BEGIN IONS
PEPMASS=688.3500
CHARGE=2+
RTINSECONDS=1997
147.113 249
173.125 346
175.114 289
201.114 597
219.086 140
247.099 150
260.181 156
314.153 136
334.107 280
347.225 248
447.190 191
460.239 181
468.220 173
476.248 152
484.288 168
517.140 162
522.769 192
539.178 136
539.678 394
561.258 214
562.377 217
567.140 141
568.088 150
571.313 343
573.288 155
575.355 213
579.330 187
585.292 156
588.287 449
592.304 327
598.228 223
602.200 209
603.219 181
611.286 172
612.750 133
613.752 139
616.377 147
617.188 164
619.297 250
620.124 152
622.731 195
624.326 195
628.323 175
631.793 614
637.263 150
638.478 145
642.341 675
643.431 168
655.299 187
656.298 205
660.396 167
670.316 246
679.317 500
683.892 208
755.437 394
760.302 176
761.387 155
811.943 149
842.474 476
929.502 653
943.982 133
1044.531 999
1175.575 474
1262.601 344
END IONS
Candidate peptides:
#1 LSMDSSLASHSLK (confident)
PTMs: none
Chemical formula: C57H98N16O21S
Calculated monoisotopic mass: 1374.6813 Da
Precursor error: +3.0 ppm
Bonds covered: 10 of 12
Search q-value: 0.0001
Neutral mass: 1374.685 Da
Order not fixed by the main ion series: L7-A8, S11-L12
Fragment annotation: 147.113: y1 | 314.153: b3-H2O | 334.107: internal SMD | 347.225: y3 | 447.190: b4 | 484.288: y4 | 522.769: y10²⁺ | 571.313: y5 | 588.287: y11²⁺ | 631.793: y12²⁺ | 755.437: y7 | 842.474: y8 | 929.502: y9 | 1044.531: y10 | 1175.575: y11 | 1262.601: y12

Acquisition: Origin (species): Toxoplasma gondii ME49. Biotinylated proteins enriched on streptavidin magnetic beads, separated by SDS-PAGE, in-gel reduced, alkylated and trypsin-digested; peptides analysed by LC-MS/MS on Orbitrap Astral and Orbitrap Eclipse. Sample details: extract: streptavidin enrichment of biotinylated proteins, in-gel tryptic digest. Protease used: trypsin.